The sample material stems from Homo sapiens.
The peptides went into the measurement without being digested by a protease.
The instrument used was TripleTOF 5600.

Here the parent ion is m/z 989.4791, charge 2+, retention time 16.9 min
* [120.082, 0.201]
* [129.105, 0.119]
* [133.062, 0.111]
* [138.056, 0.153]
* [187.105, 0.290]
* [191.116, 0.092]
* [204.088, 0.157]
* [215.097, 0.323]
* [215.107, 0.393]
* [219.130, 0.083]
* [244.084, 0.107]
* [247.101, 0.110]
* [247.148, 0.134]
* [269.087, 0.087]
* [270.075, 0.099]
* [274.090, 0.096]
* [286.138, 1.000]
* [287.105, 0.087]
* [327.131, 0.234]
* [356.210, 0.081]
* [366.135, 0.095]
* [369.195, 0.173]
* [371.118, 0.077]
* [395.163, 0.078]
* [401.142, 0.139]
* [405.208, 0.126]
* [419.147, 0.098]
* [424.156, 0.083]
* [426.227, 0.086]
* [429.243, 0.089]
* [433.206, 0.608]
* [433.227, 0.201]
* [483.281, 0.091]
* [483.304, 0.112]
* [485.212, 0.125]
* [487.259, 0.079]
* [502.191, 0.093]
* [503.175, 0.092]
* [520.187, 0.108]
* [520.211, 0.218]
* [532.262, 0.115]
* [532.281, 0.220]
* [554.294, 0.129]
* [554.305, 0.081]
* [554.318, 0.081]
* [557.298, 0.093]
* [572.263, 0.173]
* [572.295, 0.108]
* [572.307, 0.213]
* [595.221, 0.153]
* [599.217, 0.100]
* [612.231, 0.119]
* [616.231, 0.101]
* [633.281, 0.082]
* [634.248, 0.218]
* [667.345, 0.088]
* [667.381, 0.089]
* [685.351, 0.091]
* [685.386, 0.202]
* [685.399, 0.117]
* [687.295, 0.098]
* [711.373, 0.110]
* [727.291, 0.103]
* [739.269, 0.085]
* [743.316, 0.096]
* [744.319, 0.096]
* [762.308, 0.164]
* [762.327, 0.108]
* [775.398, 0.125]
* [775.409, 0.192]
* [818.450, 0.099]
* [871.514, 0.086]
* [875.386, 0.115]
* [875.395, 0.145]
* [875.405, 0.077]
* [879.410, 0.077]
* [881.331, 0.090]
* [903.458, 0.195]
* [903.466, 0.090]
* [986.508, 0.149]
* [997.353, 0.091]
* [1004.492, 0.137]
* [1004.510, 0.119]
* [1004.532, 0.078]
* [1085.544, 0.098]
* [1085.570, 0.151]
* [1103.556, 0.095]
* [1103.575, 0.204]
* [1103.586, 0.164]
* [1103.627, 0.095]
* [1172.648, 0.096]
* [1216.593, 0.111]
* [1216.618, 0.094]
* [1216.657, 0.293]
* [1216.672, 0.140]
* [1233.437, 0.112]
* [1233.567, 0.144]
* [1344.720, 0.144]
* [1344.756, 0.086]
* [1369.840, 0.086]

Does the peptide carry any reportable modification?
None to report.

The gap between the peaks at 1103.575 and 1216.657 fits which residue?
With a residue mass of 113.084, leucine or isoleucine (L/I) matches the gap of 113.082.

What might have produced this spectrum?
DVAFVKDQTVIQNTDGNN
How sure: 99%
Alternative assignments: none in contention

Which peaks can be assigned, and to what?
286.138 b3, 433.206 b4, 1216.657 b11, 187.105 a2, 532.281 b5, 634.248 y6, 1103.575 b10, 120.082 imm F, 903.458 b8, 762.308 y7, 1085.570 b10-H2O, 986.508 b9-H2O, 1344.720 b12, 401.142 y4-H2O, 775.398 b7, 1004.510 b9, 875.386 y8, 133.062 y1, 247.101 y2, 616.231 y6-H2O, 419.147 y4, 502.191 y5-H2O, 503.175 y5-NH3